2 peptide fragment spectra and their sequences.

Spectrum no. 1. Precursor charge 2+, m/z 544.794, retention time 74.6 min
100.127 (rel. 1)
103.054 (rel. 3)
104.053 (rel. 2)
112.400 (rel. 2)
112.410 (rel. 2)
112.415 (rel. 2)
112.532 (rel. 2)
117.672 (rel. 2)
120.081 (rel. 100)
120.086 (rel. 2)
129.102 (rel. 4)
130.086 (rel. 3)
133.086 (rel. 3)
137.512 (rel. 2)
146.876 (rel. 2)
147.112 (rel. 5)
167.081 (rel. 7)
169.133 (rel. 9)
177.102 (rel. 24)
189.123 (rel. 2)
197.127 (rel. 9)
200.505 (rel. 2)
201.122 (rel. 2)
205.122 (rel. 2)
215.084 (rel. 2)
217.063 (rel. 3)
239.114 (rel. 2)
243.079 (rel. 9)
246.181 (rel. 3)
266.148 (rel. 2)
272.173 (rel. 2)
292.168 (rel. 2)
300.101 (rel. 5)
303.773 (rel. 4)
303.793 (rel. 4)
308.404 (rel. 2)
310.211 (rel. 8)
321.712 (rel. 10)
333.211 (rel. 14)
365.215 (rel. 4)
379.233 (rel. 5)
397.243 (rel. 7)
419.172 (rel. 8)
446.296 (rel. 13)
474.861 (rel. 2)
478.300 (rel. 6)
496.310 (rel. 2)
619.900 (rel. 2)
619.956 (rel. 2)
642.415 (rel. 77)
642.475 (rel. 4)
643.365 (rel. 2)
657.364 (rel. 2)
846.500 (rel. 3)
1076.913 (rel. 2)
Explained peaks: y1 147.112; y2 246.181; y3 333.211; y4 446.296; y6 642.415; y6++ 321.712; y8 846.500; b2 243.079; b3 300.101; y1-H2O 129.102; y1-NH3 130.086; a2 215.084; internal PV-CO 169.133; internal PV 197.127; internal LS 201.122; internal PVL 310.211; internal PVLS 397.243; internal PVLSV 496.310; Imm-M 104.053; Imm-F 120.081
Peptide call: (-17.03)-QMGFPVLSVK (almost certain)
Molecular formula: C51H81N11O13S | Share of listed intensity explained: 71% | Bonds covered: 7 of 9

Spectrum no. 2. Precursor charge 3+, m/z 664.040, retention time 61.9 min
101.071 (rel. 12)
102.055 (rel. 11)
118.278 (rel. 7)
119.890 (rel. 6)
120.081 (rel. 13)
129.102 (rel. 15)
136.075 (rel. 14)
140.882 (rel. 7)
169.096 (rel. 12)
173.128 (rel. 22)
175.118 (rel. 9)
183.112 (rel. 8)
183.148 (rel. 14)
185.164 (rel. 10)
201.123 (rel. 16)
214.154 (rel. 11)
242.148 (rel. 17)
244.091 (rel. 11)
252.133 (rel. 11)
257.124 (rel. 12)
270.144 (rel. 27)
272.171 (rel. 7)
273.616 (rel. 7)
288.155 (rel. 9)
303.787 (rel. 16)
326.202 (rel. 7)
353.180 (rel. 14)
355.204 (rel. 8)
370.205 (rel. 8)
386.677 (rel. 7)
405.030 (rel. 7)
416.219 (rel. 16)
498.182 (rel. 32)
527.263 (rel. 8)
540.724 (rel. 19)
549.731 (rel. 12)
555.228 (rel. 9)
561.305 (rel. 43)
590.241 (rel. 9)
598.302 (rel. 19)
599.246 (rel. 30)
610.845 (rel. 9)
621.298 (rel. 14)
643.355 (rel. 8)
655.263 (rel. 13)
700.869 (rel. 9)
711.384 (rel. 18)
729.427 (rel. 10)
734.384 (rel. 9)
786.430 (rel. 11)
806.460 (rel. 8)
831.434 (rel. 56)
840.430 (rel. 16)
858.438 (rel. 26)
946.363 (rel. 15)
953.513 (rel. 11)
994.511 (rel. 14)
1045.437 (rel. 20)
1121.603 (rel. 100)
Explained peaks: y1 175.118; y4 527.263; y5 598.302; y6 711.384; y7 840.430; y8 953.513; y10 1121.603; y10++ 561.305; b2 201.123; b3 288.155; y14-H2O++ 786.430; b2-H2O 183.112; b3-H2O 270.144; a2 173.128; internal IQQ 370.205; Imm-Q 101.071; Imm-E 102.055
Peptide call: ISSIQQIVPALELANTHR (almost certain)
Molecular formula: C87H148N26O27 | Share of listed intensity explained: 38% | Bonds covered: 9 of 17

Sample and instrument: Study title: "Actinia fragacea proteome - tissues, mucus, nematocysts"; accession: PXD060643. Taxon: Actinia fragacea. SDT lysis with sonication (tissues homogenised), FASP with trypsin digestion, C18 desalting; nano-LC-MS/MS on PepMap C18 column, Q Exactive HF, positive mode, data-dependent top-15 acquisition. Sample conditions: extract: SDT buffer protein extract, trypsin digest. Enzymatic digestion was performed using trypsin. Acquisition details: instrument Q Exactive HF, fragmentation HCD.